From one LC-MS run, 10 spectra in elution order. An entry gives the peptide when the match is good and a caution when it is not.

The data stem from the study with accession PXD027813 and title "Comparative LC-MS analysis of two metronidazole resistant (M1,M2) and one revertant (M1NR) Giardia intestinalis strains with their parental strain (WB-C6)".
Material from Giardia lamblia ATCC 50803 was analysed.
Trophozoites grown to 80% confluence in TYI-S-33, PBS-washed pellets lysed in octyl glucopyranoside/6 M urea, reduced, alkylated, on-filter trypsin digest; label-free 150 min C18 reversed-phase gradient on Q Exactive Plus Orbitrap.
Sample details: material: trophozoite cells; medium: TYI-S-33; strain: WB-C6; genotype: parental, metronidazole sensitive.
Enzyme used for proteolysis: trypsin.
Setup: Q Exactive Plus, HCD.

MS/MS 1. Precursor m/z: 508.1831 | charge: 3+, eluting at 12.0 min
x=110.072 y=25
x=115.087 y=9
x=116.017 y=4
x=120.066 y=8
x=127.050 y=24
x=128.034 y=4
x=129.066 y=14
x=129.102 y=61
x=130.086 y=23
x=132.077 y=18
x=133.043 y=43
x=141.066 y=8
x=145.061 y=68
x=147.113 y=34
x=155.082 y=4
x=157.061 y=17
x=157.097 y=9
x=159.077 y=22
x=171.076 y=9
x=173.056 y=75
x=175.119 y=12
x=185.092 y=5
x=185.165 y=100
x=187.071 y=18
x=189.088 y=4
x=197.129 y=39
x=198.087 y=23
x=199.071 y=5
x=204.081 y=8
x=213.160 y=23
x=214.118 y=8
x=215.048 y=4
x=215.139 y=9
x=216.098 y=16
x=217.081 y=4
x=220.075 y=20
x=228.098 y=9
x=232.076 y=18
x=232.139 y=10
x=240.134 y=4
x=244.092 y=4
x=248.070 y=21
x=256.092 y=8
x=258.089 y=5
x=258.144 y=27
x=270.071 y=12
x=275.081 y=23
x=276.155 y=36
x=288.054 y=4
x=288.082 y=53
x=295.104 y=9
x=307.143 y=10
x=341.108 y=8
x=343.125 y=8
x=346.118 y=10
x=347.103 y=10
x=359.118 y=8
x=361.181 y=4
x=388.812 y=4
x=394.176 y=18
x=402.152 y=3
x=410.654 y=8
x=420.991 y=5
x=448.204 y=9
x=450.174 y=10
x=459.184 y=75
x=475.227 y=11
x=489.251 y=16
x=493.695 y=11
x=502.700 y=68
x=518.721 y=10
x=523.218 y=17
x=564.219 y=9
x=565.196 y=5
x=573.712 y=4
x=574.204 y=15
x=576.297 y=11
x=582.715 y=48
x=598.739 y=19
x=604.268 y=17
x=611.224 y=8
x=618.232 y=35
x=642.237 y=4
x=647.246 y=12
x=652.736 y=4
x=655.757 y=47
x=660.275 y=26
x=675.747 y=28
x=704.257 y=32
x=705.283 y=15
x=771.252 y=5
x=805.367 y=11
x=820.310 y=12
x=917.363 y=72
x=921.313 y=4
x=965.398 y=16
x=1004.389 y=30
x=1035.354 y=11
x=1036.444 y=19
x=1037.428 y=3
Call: N[Deamidated]GDAC[Carbamidomethyl]SPC[Carbamidomethyl]HESC[Carbamidomethyl]K
Certainty: firm
Could also be: none in contention
Monoisotopic mass: 1521.5283 Da | Explained intensity: 59% | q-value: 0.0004
Peak identities: 173.06 = b2, 459.18 = y7++, 917.36 = y7, 145.06 = a2, 502.70 = y8++, 129.10 = y1-H2O, 288.08 = b3, 582.72 = y9++, 133.04 = imm C(cam), 618.23 = y10++, 147.11 = y1, 704.26 = y12++, 1004.39 = y8, 675.75 = y11++, 660.28 = y5, 110.07 = imm H, 130.09 = y1-NH3, 159.08 = DA-CO internal, 248.07 = C[Carbamidomethyl]S internal, 220.08 = C[Carbamidomethyl]S-CO internal, 394.18 = y3, 187.07 = DA internal, 232.08 = AC[Carbamidomethyl] internal, 523.22 = y4, 574.20 = y9-NH3++, 820.31 = y6, 270.07 = b3-H2O, 493.70 = y8-H2O++, 347.10 = DAC[Carbamidomethyl] internal, 450.17 = y7-H2O++, 307.14 = y2, 157.10 = SP-CO internal, 359.12 = b4, 611.22 = PC[Carbamidomethyl]HES internal, 341.11 = b4-H2O, 410.65 = y6++, 204.08 = AC[Carbamidomethyl]-CO internal, 771.25 = PC[Carbamidomethyl]HESC[Carbamidomethyl] internal, 199.07 = ES-H2O internal, 258.09 = PC[Carbamidomethyl] internal, 185.09 = SP internal, 573.71 = y9-H2O++, 244.09 = GDA internal, 189.09 = ES-CO internal, 217.08 = ES internal

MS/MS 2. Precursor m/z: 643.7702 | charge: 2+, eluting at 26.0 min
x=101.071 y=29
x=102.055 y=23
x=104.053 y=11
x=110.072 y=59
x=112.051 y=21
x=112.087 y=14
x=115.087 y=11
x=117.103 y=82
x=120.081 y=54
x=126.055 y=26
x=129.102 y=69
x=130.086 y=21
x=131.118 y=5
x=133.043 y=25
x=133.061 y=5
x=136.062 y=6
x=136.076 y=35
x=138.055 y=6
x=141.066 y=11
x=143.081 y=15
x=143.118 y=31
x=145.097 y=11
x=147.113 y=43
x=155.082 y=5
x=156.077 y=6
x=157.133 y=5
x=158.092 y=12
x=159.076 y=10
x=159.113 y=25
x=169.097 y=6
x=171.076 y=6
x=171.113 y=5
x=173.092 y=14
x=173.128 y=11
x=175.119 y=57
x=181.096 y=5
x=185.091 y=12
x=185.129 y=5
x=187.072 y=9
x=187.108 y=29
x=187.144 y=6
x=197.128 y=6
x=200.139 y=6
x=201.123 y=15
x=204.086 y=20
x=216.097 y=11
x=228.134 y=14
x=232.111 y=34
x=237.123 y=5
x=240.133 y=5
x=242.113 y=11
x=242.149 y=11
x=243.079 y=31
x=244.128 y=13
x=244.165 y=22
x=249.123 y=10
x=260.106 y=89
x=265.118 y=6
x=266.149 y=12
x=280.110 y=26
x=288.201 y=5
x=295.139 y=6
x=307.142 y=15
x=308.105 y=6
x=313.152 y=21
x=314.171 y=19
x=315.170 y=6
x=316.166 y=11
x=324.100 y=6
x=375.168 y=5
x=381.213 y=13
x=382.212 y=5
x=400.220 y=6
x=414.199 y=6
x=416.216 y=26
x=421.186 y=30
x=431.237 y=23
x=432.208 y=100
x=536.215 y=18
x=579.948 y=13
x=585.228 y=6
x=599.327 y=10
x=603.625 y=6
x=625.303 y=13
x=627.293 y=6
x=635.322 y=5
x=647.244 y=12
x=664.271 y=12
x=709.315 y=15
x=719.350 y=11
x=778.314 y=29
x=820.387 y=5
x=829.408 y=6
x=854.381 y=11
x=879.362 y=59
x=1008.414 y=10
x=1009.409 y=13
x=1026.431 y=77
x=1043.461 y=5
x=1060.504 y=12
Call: VC[Carbamidomethyl]FTNQDNC[Carbamidomethyl]K with an M+1 precursor
Certainty: firm
Could also be: none in contention
Monoisotopic mass: 1284.5227 Da | Explained intensity: 35% | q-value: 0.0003 | Protein: High cysteine membrane protein Group 2 (GL50803_0017328, A8BK84) | Residues: 962-971
Peak identities: 260.11 = b2, 1026.43 = y8, 129.10 = y1-H2O, 879.36 = y7, 120.08 = imm F, 147.11 = y1, 232.11 = a2, 421.19 = y3, 778.31 = y6, 101.07 = imm Q, 133.04 = imm C(cam), 130.09 = y1-NH3, 536.22 = y4, 307.14 = y2, 1009.41 = y8-NH3, 664.27 = y5, 647.24 = y5-NH3, 1008.41 = y8-H2O

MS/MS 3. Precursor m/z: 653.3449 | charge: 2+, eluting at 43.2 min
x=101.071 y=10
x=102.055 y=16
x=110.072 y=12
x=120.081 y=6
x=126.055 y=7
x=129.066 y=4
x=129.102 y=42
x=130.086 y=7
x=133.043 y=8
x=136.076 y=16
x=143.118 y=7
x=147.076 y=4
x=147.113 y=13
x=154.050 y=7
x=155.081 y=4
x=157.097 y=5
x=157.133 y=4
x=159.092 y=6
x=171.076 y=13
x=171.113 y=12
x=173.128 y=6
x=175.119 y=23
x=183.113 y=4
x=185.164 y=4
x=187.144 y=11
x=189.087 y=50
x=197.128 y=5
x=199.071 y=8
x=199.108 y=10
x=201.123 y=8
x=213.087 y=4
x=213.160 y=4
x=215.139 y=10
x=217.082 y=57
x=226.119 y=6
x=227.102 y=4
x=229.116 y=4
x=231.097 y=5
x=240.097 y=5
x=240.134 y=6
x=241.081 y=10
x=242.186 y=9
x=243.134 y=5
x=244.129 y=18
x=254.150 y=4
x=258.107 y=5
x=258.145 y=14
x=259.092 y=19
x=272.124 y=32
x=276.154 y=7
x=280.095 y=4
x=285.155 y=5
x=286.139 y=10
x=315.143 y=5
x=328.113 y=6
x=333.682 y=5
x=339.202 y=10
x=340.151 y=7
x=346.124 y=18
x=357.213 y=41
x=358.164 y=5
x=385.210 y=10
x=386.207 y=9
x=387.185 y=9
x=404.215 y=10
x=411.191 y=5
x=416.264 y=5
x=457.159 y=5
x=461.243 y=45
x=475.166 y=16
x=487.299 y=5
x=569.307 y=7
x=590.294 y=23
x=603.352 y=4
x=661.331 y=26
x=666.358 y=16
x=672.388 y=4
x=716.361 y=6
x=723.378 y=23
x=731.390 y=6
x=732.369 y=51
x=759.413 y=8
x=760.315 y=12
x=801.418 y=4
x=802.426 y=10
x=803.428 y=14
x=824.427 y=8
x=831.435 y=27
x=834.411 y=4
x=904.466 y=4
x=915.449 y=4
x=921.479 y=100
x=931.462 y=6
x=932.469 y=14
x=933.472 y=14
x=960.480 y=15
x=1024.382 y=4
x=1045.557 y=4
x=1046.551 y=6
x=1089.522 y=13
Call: LN[Deamidated]GVPTGPPPAER
Certainty: firm
Could also be: none in contention
Monoisotopic mass: 1304.6725 Da | Explained intensity: 30% | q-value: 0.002
Peak identities: 921.48 = y9, 461.24 = y9++, 357.21 = a4, 272.12 = N[Deamidated]GV internal, 175.12 = y1, 723.38 = y7, 102.06 = imm E, 666.36 = y6, 258.15 = a3, 385.21 = b4, 286.14 = b3, 824.43 = y8, 201.12 = a2, 569.31 = y5, 333.68 = y6++, 229.12 = b2, 254.15 = GVP internal

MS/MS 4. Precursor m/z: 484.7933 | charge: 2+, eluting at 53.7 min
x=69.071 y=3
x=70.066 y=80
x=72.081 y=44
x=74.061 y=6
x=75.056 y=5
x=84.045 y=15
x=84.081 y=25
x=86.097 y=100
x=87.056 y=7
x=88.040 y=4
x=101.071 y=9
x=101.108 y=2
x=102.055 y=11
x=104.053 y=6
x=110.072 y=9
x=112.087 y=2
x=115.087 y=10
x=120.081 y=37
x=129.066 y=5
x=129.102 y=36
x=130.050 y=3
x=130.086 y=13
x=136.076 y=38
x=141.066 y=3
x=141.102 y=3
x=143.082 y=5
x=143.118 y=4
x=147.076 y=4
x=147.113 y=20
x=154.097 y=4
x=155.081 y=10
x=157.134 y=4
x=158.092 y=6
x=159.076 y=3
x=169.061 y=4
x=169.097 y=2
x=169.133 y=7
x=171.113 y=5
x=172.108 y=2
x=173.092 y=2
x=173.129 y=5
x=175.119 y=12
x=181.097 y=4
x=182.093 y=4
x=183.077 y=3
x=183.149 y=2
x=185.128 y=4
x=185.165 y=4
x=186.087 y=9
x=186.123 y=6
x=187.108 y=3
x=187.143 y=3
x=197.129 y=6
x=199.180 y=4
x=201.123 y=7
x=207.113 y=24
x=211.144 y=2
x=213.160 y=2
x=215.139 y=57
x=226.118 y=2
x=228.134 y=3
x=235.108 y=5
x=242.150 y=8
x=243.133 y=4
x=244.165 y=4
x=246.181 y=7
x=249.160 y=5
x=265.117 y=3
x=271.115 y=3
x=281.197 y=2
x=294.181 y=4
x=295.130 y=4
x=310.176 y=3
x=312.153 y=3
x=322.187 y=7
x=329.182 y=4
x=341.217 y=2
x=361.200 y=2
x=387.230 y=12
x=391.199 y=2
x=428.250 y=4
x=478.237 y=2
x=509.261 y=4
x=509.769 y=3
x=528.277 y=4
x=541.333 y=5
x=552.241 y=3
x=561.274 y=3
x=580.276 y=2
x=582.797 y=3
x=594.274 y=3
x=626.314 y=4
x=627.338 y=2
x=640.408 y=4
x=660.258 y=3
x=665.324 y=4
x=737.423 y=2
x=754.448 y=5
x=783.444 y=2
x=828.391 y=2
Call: GKIEIVNPV
Certainty: tentative
Could also be: none in contention
Peak identities: 86.10 = imm L/I, 70.07 = imm P, 215.14 = y2, 72.08 = imm V, 84.08 = imm K-NH3, 84.05 = imm E-H2O, 102.06 = imm E, 87.06 = imm N, 186.12 = b2, 197.13 = y2-H2O, 541.33 = b5, 754.45 = b7, 640.41 = b6, 329.18 = y3, 428.25 = b4, 312.15 = y3-NH3, 169.10 = b2-NH3, 737.42 = b7-NH3, 281.20 = b3-H2O, 101.11 = imm K

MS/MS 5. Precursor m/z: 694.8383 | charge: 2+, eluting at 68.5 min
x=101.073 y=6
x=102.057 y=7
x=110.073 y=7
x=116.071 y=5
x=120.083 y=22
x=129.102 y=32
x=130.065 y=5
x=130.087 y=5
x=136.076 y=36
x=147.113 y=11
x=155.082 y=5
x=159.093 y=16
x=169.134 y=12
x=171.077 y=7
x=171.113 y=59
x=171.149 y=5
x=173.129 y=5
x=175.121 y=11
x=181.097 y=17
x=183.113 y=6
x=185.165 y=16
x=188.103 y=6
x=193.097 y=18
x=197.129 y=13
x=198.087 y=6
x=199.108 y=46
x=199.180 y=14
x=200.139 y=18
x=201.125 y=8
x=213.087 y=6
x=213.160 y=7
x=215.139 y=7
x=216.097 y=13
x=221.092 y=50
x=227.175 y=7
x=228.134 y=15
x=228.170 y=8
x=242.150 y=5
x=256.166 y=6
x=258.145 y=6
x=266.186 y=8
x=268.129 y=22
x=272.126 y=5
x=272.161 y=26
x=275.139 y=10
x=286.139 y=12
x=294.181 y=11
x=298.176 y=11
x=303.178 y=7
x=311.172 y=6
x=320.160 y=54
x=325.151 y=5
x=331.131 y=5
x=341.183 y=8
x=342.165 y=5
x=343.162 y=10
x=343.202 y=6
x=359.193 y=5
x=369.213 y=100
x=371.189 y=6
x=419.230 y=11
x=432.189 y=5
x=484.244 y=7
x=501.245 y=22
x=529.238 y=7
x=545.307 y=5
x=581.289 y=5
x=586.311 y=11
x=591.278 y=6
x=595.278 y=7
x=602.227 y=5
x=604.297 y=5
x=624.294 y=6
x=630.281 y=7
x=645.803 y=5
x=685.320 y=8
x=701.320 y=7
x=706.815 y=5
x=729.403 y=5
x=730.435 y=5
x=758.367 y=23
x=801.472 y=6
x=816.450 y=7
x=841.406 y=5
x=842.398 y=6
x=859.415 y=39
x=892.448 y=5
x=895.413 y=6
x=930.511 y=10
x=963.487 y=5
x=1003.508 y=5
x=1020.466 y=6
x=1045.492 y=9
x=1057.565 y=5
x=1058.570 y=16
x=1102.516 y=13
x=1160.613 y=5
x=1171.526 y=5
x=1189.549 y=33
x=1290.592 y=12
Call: GYVVGDVTNDPPVG
Certainty: firm
Could also be: none in contention
Monoisotopic mass: 1387.6620 Da | Explained intensity: 28% | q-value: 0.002
Peak identities: 369.21 = y4, 320.16 = b3, 221.09 = b2, 136.08 = imm Y, 272.16 = y3, 193.10 = a2, 294.18 = PPV internal, 419.23 = b4, 484.24 = y5, 1020.47 = b10, 591.28 = b6, 895.41 = y9-H2O, 256.17 = VVG internal, 272.13 = VGD internal

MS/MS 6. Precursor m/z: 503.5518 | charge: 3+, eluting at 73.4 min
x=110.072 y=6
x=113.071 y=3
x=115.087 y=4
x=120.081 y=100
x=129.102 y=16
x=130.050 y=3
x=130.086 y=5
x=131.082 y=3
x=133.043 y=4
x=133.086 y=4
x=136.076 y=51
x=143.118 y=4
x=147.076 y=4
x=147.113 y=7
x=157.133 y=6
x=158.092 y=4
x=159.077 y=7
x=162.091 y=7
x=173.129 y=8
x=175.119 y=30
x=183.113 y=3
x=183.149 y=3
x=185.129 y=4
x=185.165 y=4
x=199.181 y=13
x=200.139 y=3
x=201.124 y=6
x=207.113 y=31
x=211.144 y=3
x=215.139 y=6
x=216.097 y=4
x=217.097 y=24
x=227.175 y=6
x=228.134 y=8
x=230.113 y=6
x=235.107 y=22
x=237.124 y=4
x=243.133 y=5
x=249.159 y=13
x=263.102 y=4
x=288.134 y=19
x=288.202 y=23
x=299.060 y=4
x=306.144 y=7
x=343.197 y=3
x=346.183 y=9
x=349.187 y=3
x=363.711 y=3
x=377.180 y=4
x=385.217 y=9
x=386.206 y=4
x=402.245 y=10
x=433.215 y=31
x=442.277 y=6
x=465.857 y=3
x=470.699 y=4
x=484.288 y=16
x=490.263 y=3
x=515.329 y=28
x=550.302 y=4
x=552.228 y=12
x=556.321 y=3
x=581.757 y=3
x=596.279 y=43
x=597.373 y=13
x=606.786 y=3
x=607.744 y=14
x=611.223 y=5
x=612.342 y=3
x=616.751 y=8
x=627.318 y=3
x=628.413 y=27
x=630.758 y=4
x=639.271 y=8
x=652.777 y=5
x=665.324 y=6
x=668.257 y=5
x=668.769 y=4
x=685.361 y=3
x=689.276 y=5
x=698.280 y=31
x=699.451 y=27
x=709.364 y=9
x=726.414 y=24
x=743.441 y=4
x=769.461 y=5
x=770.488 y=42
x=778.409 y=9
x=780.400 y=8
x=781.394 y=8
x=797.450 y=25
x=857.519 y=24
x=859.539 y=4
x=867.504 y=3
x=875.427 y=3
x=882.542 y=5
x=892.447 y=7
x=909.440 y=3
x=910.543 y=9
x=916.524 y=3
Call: IYEYPEC[Carbamidomethyl]LDLR with a calcium ion in place of two protons (+37.947 Da); the site is not settled
Certainty: good
Could also be: none in contention
Protein: Aldehyde-alcohol dehydrogenase (GL50803_0093358, A8B3J7) | Residues: 598-608
Peak identities: 136.08 = imm Y, 698.28 = y10++, 175.12 = y1, 288.20 = y2, 607.74 = y9-H2O++, 249.16 = a2, 552.23 = y8++, 385.22 = y3-H2O, 616.75 = y9++, 689.28 = y10-H2O++, 386.21 = y3-NH3, 133.04 = imm C(cam), 158.09 = y1-NH3, 470.70 = y7++, 465.86 = y10+++

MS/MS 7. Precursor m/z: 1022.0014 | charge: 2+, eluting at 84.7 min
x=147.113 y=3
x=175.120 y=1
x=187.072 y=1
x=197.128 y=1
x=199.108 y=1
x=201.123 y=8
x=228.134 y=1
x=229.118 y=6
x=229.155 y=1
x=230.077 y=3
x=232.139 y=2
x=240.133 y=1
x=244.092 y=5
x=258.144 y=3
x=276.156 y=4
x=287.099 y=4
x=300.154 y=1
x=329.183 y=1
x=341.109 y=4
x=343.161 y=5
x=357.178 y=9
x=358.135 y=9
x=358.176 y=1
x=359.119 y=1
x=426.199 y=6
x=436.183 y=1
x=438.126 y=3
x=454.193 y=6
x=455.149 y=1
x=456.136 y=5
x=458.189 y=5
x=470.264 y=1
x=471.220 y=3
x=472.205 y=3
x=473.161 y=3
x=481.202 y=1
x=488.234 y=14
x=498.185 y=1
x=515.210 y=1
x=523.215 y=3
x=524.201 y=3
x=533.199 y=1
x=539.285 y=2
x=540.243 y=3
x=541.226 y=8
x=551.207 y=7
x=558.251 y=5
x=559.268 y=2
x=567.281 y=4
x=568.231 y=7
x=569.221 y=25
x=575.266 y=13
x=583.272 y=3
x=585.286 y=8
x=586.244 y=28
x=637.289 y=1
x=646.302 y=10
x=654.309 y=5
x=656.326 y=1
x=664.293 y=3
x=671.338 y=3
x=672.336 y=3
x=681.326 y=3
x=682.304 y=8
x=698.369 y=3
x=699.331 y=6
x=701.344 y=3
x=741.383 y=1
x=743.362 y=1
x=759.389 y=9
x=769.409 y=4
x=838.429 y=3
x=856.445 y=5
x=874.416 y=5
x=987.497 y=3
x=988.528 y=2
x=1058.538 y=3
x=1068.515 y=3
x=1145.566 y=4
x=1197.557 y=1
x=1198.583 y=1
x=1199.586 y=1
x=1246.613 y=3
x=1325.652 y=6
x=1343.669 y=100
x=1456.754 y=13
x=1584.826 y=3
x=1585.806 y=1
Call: DLNDGAIPTSALDIASPDEK with an M+1 precursor
Certainty: firm
Could also be: none in contention
Monoisotopic mass: 2040.9851 Da | Explained intensity: 74% | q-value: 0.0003 | Protein: Spastin (GL50803_0094322, A8BHB1) | Residues: 460-479
Peak identities: 1343.67 = y13, 586.24 = b6, 569.22 = b6-NH3, 488.23 = y4, 575.27 = y5, 1456.75 = y14, 646.30 = y6, 759.39 = y7, 357.18 = DGAI internal, 358.14 = NDGA internal, 585.29 = PTSALD internal, 682.30 = b7-NH3, 201.12 = a2, 568.23 = b6-H2O, 229.12 = b2, 699.33 = b7, 1325.65 = y13-H2O, 343.16 = b3, 244.09 = DGA internal, 458.19 = b4, 558.25 = a6, 874.42 = y8, 1145.57 = y11, 276.16 = y2, 287.10 = NDG internal, 1246.61 = y12, 681.33 = b7-H2O, 230.08 = ND internal, 147.11 = y1, 1058.54 = y10, 987.50 = y9, 672.34 = y13++, 1584.83 = y16, 671.34 = a7, 258.14 = y2-H2O, 515.21 = b5, 228.13 = LN internal, 300.15 = ALD internal, 470.26 = PTSAL internal, 498.19 = b5-NH3, 199.11 = PT internal, 741.38 = y7-H2O

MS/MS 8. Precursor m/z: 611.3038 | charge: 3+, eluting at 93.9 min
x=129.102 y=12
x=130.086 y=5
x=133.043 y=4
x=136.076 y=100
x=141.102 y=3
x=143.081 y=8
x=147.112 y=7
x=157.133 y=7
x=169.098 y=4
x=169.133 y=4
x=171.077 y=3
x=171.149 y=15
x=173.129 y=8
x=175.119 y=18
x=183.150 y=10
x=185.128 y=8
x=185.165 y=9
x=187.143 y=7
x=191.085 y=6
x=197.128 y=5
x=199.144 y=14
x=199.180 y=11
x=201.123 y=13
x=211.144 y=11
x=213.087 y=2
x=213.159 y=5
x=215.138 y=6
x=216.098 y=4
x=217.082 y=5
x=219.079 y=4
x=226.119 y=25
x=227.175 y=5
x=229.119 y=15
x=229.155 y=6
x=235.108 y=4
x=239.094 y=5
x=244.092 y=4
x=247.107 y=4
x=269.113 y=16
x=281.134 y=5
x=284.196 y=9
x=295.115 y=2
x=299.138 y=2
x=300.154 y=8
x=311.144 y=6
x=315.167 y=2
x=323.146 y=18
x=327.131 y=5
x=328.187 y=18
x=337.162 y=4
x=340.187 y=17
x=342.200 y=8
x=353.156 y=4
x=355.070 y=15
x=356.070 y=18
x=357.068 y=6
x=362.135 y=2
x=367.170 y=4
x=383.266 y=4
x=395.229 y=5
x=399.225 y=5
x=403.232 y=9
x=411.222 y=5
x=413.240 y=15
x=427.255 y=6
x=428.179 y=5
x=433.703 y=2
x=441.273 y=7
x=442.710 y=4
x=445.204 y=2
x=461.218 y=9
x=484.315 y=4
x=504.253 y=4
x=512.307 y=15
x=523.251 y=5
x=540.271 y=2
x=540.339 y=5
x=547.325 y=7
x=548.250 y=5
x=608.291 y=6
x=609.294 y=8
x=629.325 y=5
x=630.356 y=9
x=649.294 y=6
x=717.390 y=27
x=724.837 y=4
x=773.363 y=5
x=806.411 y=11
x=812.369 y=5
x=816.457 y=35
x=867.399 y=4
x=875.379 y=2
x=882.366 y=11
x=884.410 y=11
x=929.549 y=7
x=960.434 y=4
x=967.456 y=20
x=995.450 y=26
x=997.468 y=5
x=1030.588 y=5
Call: LLDALLSEYYTSPGC[Carbamidomethyl]K with an M+2 precursor
Certainty: good
Could also be: none in contention
Monoisotopic mass: 1828.8917 Da | Explained intensity: 23% | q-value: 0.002 | Protein: Outer-arm dynein beta (GL50803_0017243A, A0A644F2E5) | Residues: 298-313
Peak identities: 136.08 = imm Y, 413.24 = b4, 129.10 = y1-H2O, 199.18 = a2, 461.22 = y4, 300.15 = LDA internal, 342.20 = b3, 147.11 = y1, 649.29 = y6, 227.18 = b2, 130.09 = y1-NH3, 395.23 = b4-H2O, 812.37 = y7, 428.18 = YYT internal, 548.25 = y5, 133.04 = imm C(cam)

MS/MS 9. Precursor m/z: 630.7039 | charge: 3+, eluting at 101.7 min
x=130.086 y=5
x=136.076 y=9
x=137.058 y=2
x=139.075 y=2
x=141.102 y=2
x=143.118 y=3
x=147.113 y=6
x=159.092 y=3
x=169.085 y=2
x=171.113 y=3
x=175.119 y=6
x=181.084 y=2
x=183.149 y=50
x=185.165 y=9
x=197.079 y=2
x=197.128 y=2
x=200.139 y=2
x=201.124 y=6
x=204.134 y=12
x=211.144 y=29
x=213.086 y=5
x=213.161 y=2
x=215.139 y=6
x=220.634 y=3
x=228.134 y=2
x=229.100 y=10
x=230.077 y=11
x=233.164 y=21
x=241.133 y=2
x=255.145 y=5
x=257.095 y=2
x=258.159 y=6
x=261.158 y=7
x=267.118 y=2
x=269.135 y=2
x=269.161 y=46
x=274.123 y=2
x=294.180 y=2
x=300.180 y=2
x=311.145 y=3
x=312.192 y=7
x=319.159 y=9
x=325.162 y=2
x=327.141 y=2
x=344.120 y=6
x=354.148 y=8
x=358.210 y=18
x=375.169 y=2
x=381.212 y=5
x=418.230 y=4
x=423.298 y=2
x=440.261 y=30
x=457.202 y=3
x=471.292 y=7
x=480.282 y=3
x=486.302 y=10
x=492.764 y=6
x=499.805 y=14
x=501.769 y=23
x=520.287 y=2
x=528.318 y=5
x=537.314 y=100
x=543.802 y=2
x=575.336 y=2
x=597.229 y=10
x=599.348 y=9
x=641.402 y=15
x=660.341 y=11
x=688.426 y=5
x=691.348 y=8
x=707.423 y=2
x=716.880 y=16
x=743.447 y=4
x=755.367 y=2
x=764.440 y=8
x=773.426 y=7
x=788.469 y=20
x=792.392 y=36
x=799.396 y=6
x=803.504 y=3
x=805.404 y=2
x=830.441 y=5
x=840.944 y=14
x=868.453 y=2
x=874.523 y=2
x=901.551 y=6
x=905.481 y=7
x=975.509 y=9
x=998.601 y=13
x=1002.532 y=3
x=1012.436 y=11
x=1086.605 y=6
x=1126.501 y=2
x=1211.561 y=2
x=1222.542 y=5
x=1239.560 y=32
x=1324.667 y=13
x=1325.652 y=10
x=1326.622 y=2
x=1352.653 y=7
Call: VPLIPPSVPDSVLVDTLK with an M+1 precursor
Certainty: tentative
Could also be: none in contention
Peak identities: 147.11 = y1, 1086.61 = y10, 688.43 = y6, 130.09 = y1-NH3, 803.50 = b8, 423.30 = b4, 543.80 = y10++, 575.34 = y5, 874.52 = y8, 197.13 = b2

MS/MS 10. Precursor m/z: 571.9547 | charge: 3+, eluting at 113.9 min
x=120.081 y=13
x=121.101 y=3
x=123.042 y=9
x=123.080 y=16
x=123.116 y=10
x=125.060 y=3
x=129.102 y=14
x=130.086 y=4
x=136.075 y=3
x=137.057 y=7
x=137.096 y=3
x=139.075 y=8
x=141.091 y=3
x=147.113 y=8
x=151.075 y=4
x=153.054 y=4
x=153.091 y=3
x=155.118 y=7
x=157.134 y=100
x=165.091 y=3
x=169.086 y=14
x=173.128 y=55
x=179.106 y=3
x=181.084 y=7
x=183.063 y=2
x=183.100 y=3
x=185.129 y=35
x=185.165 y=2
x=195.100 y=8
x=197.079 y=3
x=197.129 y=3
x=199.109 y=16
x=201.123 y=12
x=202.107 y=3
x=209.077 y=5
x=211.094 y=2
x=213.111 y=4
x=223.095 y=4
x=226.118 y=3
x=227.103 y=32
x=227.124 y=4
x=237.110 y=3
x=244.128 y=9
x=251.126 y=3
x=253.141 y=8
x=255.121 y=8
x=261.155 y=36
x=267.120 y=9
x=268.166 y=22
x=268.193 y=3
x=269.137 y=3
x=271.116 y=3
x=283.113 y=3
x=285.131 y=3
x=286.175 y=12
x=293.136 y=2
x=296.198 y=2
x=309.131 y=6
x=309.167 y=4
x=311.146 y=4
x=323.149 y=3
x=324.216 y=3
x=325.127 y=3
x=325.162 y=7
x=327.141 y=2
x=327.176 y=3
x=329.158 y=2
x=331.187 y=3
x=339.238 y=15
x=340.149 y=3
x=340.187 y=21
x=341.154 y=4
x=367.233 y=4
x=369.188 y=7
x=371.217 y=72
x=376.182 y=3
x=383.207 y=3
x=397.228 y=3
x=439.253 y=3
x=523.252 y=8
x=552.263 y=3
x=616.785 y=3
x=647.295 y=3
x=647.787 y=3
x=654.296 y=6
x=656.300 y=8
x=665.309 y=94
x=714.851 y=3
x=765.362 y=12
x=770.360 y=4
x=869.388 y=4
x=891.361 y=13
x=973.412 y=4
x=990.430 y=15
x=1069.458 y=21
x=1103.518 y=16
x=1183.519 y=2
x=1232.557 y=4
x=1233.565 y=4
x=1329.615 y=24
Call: unassigned